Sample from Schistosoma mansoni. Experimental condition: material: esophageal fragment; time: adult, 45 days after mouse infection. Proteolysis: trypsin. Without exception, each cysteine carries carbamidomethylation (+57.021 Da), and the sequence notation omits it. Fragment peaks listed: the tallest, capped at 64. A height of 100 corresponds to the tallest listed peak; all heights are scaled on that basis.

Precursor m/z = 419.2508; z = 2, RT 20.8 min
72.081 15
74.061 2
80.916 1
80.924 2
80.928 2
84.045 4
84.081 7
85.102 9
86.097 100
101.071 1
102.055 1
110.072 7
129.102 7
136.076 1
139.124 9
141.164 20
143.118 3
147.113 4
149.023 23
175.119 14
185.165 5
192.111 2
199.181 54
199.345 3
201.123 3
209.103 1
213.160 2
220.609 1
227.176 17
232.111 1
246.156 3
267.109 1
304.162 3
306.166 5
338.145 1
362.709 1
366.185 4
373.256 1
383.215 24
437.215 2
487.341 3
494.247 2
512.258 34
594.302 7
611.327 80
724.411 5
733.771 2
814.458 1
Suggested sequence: LIVEHAR (0.99)
Modified residues: none; Precursor mass error: +0.3 ppm; Explained intensity: 78%; Cleavages seen: 6 of 6; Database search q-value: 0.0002; Species: Schistosoma mansoni
Fragment assignments:
- imm V, 72.081
- imm E-H2O, 84.045
- imm L/I, 86.097
- imm E, 102.055
- imm H, 110.072
- y(1), 175.119
- int IV-CO, 185.165
- a(2), 199.181
- int HA, 209.103
- int IV, 213.160
- b(2), 227.176
- y(2), 246.156
- int EH, 267.109
- y(5)^2+, 306.166
- int EHA, 338.145
- y(6)^2+, 362.709
- y(3)-NH3, 366.185
- y(3), 383.215
- int VEHA, 437.215
- y(4)-H2O, 494.247
- y(4), 512.258
- y(5)-NH3, 594.302
- y(5), 611.327
- y(6), 724.411